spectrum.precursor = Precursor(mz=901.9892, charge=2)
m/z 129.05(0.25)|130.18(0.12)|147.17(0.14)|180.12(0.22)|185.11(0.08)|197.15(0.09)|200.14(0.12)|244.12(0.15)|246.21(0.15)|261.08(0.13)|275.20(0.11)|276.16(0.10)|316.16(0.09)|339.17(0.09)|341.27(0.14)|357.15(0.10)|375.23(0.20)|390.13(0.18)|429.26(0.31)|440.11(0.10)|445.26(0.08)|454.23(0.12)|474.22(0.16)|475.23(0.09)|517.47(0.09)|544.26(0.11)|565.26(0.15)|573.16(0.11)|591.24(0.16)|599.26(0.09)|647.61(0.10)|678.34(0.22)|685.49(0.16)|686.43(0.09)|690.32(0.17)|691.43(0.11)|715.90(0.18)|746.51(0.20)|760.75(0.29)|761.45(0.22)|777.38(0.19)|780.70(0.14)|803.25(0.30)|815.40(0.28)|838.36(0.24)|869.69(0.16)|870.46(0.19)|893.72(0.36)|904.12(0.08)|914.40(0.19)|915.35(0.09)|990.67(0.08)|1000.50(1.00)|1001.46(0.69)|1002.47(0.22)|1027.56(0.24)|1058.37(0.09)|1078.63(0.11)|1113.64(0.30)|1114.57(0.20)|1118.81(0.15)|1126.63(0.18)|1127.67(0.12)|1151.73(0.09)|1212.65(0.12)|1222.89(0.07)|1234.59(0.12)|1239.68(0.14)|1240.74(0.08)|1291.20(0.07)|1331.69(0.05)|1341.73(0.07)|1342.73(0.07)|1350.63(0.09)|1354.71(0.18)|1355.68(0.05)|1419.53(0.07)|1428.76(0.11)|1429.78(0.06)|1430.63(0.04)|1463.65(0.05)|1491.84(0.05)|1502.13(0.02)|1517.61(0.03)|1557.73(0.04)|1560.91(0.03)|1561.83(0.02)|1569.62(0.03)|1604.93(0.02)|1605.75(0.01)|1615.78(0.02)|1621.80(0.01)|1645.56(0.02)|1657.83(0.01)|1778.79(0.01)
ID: GAFVSEVLPGSGSAK[+42.0106]AGVK
Confidence: 0.85
Alternatives: none found
Calculated monoisotopic mass: 1801.9574 Da
Precursor mass error: +3.6 ppm
Explained intensity: 32%
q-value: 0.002
Order not fixed by the main ion series: G1-A2, P9-A14, K15-G17
Marked peaks: 129.05 (b2), 147.17 (y1), 246.21 (y2), 276.16 (b3), 357.15 (b4-H2O), 375.23 (b4), 445.26 (b5-NH3), 544.26 (y5), 573.16 (b6-H2O), 591.24 (b6), 690.32 (b7), 1000.50 (y11), 1001.46 (y11 M+1), 1113.64 (y12), 1114.57 (y12 M+1), 1212.65 (y13), 1341.73 (y14), 1342.73 (y14 M+1), 1428.76 (y15), 1557.73 (b17), 1657.83 (y17-NH3)

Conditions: The digestion used trypsin. Acquisition details: instrument Orbitrap Fusion, fragmentation HCD. Fragment tolerance: 0.5 m/z.